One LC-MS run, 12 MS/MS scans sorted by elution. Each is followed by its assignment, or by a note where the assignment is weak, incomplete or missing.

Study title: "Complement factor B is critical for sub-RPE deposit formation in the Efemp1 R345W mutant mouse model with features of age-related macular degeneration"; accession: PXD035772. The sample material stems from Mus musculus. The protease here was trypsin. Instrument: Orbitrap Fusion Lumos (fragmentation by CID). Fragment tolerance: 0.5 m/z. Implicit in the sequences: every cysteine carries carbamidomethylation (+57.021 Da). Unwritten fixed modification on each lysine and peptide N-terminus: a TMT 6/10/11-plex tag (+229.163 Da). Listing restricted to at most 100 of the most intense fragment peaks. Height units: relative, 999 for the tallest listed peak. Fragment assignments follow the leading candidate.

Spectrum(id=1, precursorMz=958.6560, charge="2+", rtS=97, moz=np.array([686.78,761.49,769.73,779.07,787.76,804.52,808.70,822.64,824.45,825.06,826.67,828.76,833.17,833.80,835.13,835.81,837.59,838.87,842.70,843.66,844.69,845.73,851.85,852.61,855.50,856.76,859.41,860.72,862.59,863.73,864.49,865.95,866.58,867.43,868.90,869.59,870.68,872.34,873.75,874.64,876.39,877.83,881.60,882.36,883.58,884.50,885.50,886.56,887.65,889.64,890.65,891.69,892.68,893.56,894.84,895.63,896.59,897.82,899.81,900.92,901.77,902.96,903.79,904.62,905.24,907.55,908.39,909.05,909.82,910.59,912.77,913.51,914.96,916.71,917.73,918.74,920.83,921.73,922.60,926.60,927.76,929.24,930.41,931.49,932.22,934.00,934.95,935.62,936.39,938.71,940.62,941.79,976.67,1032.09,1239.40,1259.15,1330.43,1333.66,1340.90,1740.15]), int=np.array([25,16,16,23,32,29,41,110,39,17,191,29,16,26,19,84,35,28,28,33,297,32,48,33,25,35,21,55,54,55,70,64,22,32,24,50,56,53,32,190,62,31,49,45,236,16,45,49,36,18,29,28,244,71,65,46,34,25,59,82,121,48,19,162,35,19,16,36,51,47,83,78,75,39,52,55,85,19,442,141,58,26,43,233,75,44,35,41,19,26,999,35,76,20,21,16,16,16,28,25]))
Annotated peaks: nothing assigned
Best hit: not identified

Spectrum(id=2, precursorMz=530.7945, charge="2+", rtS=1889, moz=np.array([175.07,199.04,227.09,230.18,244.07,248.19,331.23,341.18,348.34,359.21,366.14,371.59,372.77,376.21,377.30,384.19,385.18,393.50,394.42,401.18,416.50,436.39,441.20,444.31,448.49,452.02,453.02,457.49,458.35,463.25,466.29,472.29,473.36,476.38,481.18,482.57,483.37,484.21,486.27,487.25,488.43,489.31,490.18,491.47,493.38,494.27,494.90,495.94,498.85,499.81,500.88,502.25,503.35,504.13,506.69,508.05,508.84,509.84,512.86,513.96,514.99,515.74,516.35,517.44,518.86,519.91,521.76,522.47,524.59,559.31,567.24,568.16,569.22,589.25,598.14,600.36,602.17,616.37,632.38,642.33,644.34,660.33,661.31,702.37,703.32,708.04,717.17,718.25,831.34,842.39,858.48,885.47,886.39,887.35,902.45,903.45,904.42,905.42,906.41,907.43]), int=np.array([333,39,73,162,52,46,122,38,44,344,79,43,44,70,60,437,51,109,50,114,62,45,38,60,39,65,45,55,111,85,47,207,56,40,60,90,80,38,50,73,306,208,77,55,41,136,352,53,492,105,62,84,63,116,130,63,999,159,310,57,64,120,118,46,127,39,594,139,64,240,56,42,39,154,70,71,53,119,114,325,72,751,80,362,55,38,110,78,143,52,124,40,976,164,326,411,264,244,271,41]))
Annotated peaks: y1 (175.07), y3 (401.18), y4 (502.25), y5 (589.25), y6 (702.37), b1 (359.21), b2 (472.29), b3 (559.31), b4 (660.33), b6 (886.39), y3-NH3 (384.19), b4-H2O (642.33), a1 (331.23), a2 (444.31), a4 (632.38), a6 (858.48), p-H2O++ (521.76), y3-NH3 iso1 (385.18), b2 iso1 (473.36), b4 iso1 (661.31), y6 iso1 (703.32), b6 iso1 (887.35)
Best hit: ELSTPER
Assignment confidence: 60%

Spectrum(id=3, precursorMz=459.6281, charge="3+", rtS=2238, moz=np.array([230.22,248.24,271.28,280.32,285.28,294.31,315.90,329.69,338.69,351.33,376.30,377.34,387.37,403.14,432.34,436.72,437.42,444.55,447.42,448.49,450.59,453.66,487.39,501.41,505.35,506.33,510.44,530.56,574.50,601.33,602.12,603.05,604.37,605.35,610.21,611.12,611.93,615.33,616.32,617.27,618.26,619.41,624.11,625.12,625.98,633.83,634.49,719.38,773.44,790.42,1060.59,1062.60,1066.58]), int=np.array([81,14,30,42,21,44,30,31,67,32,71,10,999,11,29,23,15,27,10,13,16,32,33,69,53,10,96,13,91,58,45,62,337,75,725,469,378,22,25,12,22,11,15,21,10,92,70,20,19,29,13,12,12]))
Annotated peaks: nothing assigned
Best hit: no confident match

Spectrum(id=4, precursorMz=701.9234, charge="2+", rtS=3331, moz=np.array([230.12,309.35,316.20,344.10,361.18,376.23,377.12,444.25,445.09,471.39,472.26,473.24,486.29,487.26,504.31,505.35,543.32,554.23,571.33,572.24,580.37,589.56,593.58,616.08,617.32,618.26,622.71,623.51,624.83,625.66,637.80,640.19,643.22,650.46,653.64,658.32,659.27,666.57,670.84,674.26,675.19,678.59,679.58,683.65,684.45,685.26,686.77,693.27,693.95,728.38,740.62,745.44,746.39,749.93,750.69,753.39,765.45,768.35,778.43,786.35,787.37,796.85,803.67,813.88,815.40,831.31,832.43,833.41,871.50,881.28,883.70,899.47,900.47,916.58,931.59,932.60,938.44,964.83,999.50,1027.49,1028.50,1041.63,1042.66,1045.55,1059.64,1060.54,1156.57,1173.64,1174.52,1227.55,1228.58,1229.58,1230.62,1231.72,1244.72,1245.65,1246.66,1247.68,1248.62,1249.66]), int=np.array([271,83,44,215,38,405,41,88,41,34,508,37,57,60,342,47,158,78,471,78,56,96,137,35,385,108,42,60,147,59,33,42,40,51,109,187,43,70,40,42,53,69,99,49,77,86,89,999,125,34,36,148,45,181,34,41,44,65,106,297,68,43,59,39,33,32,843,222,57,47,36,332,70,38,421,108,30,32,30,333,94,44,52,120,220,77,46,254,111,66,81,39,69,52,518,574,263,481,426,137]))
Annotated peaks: y1 (376.23), y2 (504.31), y3 (617.32), y4 (745.44), y5 (832.43), y6 (931.59), y7 (1059.64), b1 (344.10), b2 (472.26), b3 (571.33), b4 (658.32), b5 (786.35), b6 (899.47), b7 (1027.49), y2-H2O (486.29), y2-NH3 (487.26), y4-NH3 (728.38), y5-NH3 (815.40), y7-H2O (1041.63), y7-NH3 (1042.66), b3-NH3 (554.23), b5-H2O (768.35), a1 (316.20), a2 (444.25), a3 (543.32), a6 (871.50), a7 (999.50), p-H2O++ (693.27), y1 iso1 (377.12), b2 iso1 (473.24), y2 iso1 (505.35), b3 iso1 (572.24), y3 iso1 (618.26), b4 iso1 (659.27), y4 iso1 (746.39), b5 iso1 (787.37), y5 iso1 (833.41), b6 iso1 (900.47), y6 iso1 (932.60), b7 iso1 (1028.50), y7 iso1 (1060.54)
Best hit: NQVSQLQK
Assignment confidence: 99%
Mass error: -1.6 ppm | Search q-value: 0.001

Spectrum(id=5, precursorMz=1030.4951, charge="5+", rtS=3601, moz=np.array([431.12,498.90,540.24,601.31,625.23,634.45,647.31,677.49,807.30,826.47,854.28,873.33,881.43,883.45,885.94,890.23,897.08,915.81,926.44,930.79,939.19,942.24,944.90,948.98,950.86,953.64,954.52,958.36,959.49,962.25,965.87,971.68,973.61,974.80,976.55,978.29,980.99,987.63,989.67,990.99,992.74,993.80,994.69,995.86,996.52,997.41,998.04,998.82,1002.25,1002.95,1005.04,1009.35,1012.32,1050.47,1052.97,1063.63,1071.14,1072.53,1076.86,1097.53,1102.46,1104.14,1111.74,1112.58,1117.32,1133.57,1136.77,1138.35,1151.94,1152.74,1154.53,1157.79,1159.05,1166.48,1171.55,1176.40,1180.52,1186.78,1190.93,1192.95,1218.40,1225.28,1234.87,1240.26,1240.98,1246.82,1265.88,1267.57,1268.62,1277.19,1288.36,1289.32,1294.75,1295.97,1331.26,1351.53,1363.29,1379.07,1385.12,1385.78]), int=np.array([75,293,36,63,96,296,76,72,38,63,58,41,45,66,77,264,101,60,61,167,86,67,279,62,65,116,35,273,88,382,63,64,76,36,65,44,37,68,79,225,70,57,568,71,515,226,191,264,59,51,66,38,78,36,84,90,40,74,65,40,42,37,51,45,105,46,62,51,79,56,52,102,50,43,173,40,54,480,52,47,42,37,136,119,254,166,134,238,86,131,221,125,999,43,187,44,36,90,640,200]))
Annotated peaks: nothing assigned
Best hit: unassigned

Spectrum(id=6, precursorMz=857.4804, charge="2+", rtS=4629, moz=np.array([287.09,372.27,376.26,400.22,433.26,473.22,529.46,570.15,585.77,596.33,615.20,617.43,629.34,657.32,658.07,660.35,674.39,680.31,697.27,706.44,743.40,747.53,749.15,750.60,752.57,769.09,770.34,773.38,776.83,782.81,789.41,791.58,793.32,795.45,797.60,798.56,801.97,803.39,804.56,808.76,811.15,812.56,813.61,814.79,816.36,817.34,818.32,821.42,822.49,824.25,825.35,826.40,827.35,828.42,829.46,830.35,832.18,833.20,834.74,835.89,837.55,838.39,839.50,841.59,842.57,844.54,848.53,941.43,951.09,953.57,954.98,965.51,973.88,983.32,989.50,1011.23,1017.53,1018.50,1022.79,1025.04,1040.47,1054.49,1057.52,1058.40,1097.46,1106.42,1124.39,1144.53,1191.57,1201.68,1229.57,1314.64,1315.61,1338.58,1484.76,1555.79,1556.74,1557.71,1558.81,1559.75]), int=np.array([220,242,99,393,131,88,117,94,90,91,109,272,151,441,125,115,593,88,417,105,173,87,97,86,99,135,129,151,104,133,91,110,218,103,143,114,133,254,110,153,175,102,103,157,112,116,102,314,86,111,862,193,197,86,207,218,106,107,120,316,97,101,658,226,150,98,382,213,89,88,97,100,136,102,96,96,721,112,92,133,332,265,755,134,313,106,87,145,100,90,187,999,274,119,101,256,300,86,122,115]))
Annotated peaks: nothing assigned
Best hit: no confident match

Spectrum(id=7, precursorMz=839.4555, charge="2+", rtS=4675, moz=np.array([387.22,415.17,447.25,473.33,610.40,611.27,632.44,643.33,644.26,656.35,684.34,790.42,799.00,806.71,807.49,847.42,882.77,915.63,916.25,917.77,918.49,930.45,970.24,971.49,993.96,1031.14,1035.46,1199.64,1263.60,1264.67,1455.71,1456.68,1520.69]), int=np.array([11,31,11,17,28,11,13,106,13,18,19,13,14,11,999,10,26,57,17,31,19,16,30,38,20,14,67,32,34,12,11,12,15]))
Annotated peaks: nothing assigned
Best hit: none found

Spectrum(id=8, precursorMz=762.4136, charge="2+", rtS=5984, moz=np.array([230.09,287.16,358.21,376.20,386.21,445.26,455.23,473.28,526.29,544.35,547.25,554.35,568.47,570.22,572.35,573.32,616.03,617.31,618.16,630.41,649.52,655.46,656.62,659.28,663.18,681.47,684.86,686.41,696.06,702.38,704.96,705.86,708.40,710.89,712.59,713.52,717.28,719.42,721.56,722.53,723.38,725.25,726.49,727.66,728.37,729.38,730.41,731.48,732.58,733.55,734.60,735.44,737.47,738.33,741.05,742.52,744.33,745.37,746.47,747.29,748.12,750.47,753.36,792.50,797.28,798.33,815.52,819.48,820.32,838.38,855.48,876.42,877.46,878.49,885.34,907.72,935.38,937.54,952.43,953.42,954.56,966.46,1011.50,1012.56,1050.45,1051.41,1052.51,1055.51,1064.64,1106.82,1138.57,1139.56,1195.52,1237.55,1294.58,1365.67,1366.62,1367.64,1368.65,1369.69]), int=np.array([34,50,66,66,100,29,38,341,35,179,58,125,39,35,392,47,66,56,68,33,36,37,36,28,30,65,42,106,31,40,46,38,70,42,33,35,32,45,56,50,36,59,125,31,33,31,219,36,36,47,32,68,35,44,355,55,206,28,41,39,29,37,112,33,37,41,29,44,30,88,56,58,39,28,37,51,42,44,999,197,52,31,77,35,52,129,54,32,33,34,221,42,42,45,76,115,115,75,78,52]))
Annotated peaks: nothing assigned
Best hit: no confident match

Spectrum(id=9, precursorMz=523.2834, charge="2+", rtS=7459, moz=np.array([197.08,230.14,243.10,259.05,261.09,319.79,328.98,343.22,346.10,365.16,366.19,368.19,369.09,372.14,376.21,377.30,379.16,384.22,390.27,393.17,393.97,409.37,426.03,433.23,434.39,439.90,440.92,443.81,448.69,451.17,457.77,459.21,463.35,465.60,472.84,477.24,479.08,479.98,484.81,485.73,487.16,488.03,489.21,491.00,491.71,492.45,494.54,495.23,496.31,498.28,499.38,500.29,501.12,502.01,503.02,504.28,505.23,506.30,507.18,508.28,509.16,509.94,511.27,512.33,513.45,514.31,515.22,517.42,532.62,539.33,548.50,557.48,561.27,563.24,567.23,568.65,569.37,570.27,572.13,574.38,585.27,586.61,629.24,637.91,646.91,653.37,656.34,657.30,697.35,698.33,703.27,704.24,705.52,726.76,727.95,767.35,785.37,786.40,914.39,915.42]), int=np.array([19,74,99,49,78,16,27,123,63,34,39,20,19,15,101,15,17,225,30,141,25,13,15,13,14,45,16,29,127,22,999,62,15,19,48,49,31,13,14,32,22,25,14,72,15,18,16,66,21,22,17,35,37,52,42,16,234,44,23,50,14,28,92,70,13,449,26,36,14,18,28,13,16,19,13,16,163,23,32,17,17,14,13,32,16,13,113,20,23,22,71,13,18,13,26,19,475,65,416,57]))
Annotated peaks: y2 (261.09), y3 (390.27), y4 (477.24), y6 (703.27), b1 (343.22), b3 (569.37), b4 (656.34), b5 (785.37), b6 (914.39), y2-H2O (243.10), y4-H2O (459.21), p-H2O++ (514.31), b3 iso1 (570.27), b4 iso1 (657.30), y6 iso1 (704.24), b5 iso1 (786.40), b6 iso1 (915.42)
Best hit: LPESEEL
Assignment confidence: 90%
Mass error: -1.9 ppm | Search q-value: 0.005

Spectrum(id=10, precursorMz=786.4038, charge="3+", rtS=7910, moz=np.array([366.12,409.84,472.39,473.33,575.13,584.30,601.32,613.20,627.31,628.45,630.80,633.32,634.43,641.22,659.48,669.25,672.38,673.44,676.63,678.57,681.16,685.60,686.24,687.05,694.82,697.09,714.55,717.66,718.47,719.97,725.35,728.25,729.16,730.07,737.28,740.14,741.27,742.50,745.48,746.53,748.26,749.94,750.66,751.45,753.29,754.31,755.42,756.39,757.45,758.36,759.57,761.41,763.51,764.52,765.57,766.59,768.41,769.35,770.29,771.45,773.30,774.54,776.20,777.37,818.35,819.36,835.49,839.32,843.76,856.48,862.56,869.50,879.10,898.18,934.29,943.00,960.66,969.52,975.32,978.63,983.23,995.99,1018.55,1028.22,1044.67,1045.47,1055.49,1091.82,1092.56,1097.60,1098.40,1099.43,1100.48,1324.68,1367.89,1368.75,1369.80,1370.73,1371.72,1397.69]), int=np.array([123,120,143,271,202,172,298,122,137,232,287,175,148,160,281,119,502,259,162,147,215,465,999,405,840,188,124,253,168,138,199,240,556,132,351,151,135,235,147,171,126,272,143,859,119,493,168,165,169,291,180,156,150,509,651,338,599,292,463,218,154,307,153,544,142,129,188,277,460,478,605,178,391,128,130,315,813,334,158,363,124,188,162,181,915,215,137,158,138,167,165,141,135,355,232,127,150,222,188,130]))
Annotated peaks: nothing assigned
Best hit: no confident match

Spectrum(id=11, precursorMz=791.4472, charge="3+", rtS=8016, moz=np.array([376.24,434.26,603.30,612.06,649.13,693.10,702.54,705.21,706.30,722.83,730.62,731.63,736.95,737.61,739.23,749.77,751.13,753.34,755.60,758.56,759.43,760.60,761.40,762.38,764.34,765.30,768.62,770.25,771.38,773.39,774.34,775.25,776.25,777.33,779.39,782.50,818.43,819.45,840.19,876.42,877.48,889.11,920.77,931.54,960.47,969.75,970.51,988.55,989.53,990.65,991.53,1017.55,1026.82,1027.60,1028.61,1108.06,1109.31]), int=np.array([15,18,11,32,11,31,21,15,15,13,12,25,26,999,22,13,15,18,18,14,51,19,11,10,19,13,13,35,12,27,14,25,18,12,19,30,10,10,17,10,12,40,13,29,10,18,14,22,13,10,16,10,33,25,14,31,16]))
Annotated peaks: nothing assigned
Best hit: no confident match

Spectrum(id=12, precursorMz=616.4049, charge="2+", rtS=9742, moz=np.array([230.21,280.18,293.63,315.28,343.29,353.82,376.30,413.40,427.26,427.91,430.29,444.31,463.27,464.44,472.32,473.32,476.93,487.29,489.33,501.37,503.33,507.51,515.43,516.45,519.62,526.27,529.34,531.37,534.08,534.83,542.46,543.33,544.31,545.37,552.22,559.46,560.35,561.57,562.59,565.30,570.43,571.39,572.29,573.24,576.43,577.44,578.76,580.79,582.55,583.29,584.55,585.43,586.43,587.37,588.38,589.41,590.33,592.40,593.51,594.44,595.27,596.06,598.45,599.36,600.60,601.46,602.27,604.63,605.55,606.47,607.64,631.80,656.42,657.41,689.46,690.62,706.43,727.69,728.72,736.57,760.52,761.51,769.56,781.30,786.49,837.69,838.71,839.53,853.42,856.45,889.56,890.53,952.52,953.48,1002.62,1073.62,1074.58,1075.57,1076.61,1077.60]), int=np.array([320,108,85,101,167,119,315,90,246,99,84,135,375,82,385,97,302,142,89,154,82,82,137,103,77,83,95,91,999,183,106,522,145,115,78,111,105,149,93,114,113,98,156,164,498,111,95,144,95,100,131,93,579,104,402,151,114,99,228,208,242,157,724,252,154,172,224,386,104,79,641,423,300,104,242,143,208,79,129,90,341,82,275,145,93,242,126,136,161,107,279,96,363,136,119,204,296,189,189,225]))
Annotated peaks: y1 (376.30), y2 (463.27), y3 (576.43), y4 (689.46), y5 (760.52), y6 (889.56), b1 (343.29), b2 (472.32), b3 (543.33), b4 (656.42), b5 (769.56), b6 (856.45), a1 (315.28), a2 (444.31), a3 (515.43), p-H2O++ (607.64), y2 iso1 (464.44), b2 iso1 (473.32), b3 iso1 (544.31), y3 iso1 (577.44), b4 iso1 (657.41), y4 iso1 (690.62), y5 iso1 (761.51), y6 iso1 (890.53)
Best hit: LEAILSK
Assignment confidence: 60%
Not ruled out: IEALLSK, probability 35%
Leucine and isoleucine cannot be told apart here.